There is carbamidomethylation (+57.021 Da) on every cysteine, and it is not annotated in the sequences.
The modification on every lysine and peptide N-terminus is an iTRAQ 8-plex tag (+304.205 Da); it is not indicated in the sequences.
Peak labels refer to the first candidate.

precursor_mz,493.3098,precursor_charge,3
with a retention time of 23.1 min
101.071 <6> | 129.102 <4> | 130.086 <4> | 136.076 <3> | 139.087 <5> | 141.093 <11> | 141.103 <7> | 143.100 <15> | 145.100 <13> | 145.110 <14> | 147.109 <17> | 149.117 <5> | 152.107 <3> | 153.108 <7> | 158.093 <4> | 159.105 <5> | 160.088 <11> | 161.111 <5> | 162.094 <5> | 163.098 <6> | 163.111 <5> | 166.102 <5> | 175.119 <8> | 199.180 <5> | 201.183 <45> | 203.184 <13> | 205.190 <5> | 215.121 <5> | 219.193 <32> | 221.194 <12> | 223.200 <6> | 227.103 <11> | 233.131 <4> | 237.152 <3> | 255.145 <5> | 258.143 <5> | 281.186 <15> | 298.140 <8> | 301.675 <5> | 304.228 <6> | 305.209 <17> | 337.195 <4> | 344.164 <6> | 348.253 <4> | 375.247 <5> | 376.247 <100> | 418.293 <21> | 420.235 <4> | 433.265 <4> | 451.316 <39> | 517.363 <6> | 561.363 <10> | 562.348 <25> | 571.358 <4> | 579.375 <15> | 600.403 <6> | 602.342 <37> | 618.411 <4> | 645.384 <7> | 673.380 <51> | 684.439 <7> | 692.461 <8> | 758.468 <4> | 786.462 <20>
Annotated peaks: y1 +K at 451.32; y2 +Q at 579.38; y3 +I at 692.46; b1 +A at 376.25; b3 +PE at 602.34; b4 +A at 673.38; b5 +L at 786.46; y2-H2O at 561.36; y2-NH3 at 562.35; a1 at 348.25; a4 at 645.38; a5 at 758.47; internal PEA at 298.14; imm Q at 101.07; intact tag at 305.21
Proposed peptide: APEALIQK [0.99]
Modified residues: only the fixed ones | Calculated monoisotopic mass: 1476.9125 Da | Error: -3.4 ppm | Backbone bonds with an ion: 6 of 7 | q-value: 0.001 | Observed mass: 1476.908 Da | Stretches of unproven order: P2-E3

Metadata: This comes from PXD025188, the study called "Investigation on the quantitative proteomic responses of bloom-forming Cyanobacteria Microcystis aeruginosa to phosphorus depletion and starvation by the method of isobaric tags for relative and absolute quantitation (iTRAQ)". The analysed material came from Microcystis aeruginosa. The study asks how phosphorus limitation changes the proteome of the bloom-forming cyanobacterium Microcystis aeruginosa FACHB-905 and its microcystin production. Cultures were grown for 7 days at 5.4, 0.054 or 0 mg/L phosphorus, and biological replicates were combined in one 8-plex iTRAQ experiment. The runs are the 15 SCX fractions of that single labelled mixture. Recorded for this sample: strain: FACHB-905; material: cells; medium: BG-11 with varied phosphorus; time: 7 days; mixed conditions: phosphorus 5.4 mg/L (2 replicates), 0.054 mg/L (3 replicates), 0 mg/L (3 replicates); fraction: SCX fraction 6. The protease used was trypsin. Note that the data were acquired on Q Exactive HF with HCD fragmentation.